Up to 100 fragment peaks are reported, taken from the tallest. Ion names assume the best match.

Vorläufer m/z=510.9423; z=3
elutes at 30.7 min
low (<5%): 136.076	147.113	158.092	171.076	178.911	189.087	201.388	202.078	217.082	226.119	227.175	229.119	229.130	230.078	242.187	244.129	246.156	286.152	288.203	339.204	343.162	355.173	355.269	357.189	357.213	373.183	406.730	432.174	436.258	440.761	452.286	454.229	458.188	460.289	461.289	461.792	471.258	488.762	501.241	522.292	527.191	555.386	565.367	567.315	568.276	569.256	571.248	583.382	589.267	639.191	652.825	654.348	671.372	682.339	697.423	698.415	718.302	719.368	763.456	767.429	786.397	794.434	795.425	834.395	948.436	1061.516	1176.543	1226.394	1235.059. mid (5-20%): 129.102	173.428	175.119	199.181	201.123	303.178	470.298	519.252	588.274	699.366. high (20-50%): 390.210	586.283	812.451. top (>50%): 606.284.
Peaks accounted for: 175.12 y1 +R | 246.16 y2 +A | 303.18 y3 +G | 390.21 y4 +S | 519.25 y5 +E | 606.28 y6 +S | 719.37 y7 +I | 834.40 y8 +D | 948.44 y9 +N | 1061.52 y10 +I | 1176.54 y11 +D | 652.83 y12²⁺ +K | 227.18 b2 +LL | 355.27 b3 +K | 470.30 b4 +D | 583.38 b5 +I | 697.42 b6 +N | 812.45 b7 +D | 406.73 b7²⁺ | 158.09 y1-NH3 | 229.13 y2-NH3 | 286.15 y3-NH3 | 373.18 y4-NH3 | 501.24 y5-H2O | 588.27 y6-H2O | 452.29 b4-H2O | 565.37 b5-H2O | 794.43 b7-H2O | 795.43 b7-NH3 | 199.18 a2 | 555.39 a5 | 189.09 int. SE-CO | 201.12 int. IS | 217.08 int. SE | 229.12 int. DI | 230.08 int. ND | 242.19 int. LK | 244.13 int. KD | 343.16 int. DIN | 357.21 int. LKD | 458.19 int. DIND | 471.26 int. KDIN
Putative peptide: LLKDINDISESGAR [0.99]
Monoisotopic mass: 1529.8049 Da | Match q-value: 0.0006 | Residues the ladder does not order: none

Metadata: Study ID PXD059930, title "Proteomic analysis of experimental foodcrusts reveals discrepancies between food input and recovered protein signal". Salmon, beef fat and beetroot were mixed in 20% steps (21 mixtures), cooked repeatedly in ceramic vessels and the charred foodcrust was sampled after the 1st, 5th and 9th cooking and after 52 days of burial. Proteomics tested how well the recovered proteins reflect the food input. This deposit holds a few food reference runs and a foodcrust run. Cleaved with trypsin. Fragment spectra were generated by HCD and measured on Orbitrap Fusion.